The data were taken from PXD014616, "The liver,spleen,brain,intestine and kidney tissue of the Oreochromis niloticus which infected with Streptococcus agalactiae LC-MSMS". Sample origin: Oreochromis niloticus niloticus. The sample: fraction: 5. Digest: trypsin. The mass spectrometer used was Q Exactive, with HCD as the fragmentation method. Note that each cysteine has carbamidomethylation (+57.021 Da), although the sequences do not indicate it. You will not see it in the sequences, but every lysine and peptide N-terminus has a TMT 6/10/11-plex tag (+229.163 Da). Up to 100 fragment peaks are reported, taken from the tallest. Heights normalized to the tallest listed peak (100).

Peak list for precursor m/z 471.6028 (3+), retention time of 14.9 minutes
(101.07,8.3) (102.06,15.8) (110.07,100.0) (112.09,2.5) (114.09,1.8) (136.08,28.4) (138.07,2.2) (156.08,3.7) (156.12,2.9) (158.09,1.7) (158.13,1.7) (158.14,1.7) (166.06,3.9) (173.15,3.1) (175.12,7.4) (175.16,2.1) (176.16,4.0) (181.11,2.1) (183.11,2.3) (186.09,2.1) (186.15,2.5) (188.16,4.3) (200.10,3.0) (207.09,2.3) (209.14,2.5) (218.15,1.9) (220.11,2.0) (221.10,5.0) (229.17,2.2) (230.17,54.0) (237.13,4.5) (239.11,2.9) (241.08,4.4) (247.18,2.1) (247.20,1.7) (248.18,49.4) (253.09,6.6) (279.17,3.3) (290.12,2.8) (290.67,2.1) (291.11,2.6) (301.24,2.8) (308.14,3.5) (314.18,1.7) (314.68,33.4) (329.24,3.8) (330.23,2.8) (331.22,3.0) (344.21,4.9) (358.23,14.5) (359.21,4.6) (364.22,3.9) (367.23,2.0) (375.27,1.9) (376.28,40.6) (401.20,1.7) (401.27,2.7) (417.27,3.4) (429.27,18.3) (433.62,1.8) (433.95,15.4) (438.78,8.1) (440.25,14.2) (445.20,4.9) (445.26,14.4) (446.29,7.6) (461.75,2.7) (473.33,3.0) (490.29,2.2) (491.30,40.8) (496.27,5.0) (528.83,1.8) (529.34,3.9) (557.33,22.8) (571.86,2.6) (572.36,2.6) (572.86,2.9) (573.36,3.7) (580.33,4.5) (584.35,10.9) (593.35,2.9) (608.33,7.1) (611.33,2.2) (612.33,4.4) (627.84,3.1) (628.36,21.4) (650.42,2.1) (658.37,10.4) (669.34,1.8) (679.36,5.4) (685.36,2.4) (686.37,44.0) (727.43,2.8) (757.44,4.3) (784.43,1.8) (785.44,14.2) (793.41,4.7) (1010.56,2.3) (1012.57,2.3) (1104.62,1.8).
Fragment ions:
y1 +K 376.28
y2 +D 491.30
y3 +H 628.36
y3++ 314.68
y4 +V 727.43
y4++ 364.22
b1 +Q 358.23
b2 +A 429.27
b3 +Q 557.33
b4 +E 686.37
b5 +V 785.44
b6++ +H 461.75
b4-NH3 669.34
a1 330.23
a2 401.27
a4 658.37
a5 757.44
internal AQ 200.10
internal VH-CO 209.14
internal VH 237.13
internal HD 253.09
Q immonium 101.07
E immonium 102.06
H immonium 110.07
cleaved tag 230.17
Ranked matches: {"QAQEVHDK": 0.99}
Modified residues: only the fixed ones
Molecular formula: C55[13C]8H103N15[15N]2O19
Precursor mass error: +2.9 ppm
Cleavages seen: 7 of 7
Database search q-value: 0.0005
Species: Oreochromis niloticus
Neutral mass: 1411.787 Da
Order not shown by the fragments: none